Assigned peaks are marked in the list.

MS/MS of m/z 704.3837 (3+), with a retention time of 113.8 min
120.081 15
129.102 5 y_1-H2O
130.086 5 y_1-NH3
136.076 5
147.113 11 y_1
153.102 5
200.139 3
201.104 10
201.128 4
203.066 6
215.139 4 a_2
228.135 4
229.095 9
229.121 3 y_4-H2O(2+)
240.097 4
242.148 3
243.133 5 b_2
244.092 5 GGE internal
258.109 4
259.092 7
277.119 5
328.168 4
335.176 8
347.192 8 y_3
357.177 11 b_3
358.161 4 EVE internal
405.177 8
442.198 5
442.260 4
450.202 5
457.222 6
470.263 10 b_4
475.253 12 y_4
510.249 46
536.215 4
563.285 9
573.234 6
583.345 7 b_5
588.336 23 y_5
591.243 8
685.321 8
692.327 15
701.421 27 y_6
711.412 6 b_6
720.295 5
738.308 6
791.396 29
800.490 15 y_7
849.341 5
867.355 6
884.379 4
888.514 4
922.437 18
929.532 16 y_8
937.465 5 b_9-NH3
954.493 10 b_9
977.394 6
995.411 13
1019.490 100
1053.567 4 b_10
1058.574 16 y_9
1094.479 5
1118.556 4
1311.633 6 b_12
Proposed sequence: LENLLQGGEVEEVILQAEK, 0.99
Modifications: none
Elemental formula: C92H155N23O33
Share of listed intensity explained: 34%
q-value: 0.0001
Stretches of unproven order: L1-E2, G7-E9, A17-E18

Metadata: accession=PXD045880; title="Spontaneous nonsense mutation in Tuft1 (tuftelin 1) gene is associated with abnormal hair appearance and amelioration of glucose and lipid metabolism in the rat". The sample material stems from Rattus norvegicus. Experimental condition: strain: BXH6 recombinant inbred; material: liver; genotype: Tuft1 nonsense mutant. Protease: trypsin. How were the spectra acquired? On Orbitrap Exploris 480, using HCD.